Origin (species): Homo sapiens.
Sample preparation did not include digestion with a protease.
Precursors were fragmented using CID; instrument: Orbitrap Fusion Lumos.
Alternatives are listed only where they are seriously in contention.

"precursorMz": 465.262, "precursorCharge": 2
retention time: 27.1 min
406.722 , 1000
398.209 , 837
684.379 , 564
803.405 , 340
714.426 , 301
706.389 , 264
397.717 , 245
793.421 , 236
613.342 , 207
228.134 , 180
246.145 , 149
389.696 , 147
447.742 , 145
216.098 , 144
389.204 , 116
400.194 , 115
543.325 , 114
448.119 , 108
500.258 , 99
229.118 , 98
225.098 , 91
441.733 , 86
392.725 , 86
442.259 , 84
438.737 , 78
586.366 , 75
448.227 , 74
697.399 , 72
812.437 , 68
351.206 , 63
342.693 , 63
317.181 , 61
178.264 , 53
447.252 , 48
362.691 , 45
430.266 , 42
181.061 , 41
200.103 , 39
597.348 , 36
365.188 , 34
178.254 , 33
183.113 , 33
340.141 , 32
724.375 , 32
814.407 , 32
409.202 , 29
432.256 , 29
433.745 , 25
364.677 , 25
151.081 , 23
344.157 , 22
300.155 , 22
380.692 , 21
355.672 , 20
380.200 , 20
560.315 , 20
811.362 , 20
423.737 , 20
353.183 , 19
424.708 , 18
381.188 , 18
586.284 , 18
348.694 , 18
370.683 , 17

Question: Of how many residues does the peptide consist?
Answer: 8 residues.

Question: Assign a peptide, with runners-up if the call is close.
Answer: SQQRLAQV
Probability: 99%

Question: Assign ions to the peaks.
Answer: 246.145 y2; 317.181 y3; 430.266 y4; 586.366 y5; 714.426 y6; 216.098 b2; 344.157 b3; 500.258 b4; 613.342 b5; 684.379 b6; 342.693 b6^2; 812.437 b7; 406.722 b7^2; 228.134 y2-H2O; 229.118 y2-NH3; 300.155 y3-NH3; 697.399 y6-NH3; 397.717 b7-H2O^2; 398.209 b7-NH3^2; 200.103 internal-AQ